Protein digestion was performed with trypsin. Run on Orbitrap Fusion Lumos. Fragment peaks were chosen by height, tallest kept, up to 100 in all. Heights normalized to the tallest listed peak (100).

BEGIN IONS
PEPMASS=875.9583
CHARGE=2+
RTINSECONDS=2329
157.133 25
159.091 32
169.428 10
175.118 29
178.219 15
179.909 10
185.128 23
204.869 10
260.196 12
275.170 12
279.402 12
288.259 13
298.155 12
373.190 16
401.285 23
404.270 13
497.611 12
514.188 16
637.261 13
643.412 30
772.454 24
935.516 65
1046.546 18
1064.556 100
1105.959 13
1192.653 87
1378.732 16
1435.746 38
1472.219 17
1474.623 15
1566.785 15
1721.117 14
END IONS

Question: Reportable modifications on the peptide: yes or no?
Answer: No modification to report.

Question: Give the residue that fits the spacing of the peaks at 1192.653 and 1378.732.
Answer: Observed difference: 186.079. Matching residue: tryptophan (W). Residue mass: 186.079.

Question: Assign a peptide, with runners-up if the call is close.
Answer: ALMGWKEYELELLR
Confidence: 99%
Alternatives: n/a

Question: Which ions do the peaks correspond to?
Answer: a2+ = 157.133, imm. W = 159.091, y1+ = 175.118, b2+ = 185.128, b3-H2O+ = 298.155, b4+ = 373.190, y3+ = 401.285, y5+ = 643.412, y6+ = 772.454, y7+ = 935.516, y8-H2O+ = 1046.546, y8+ = 1064.556, y9+ = 1192.653, y10+ = 1378.732, y11+ = 1435.746, y12+ = 1566.785